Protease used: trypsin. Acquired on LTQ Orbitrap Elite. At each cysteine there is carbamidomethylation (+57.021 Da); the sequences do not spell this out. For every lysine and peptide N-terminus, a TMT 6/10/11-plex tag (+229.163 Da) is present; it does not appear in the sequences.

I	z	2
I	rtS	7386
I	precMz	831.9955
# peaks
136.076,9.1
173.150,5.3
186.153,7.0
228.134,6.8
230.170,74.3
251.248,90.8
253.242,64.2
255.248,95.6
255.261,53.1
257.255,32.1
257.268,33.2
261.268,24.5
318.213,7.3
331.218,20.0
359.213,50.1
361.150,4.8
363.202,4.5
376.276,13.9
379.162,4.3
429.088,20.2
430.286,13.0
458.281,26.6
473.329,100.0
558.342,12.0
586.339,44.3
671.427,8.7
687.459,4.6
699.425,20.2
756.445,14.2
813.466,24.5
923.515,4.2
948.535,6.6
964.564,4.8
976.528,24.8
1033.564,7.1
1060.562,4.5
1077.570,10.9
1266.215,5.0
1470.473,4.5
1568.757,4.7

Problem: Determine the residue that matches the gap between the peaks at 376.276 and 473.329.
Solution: Gap: 97.053 | Match: proline (P) | Residue mass: 97.053

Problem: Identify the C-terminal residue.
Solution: It is lysine (K).

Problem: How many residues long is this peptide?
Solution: The peptide is 11 residues long.

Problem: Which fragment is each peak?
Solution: y1 +K = 376.276, y2 +P = 473.329, y4 +TI = 687.459, y7 +GGY = 964.564, b1 +E = 359.213, b2 +V = 458.281, b3 +Q = 586.339, b4 +L = 699.425, b5 +G = 756.445, b6 +G = 813.466, b7 +Y = 976.528, b8 +T = 1077.570, a1 = 331.218, a2 = 430.286, a3 = 558.342, a4 = 671.427, a7 = 948.535, int VQ = 228.134, int GGYT = 379.162, Y immonium = 136.076, whole tag = 230.170

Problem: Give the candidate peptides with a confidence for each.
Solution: EVQLGGYTIPK
Assignment confidence: 0.99

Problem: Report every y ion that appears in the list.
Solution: y1, y2, y4 and y7.

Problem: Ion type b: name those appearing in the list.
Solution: b1, b2, b3, b4, b5, b6, b7 and b8.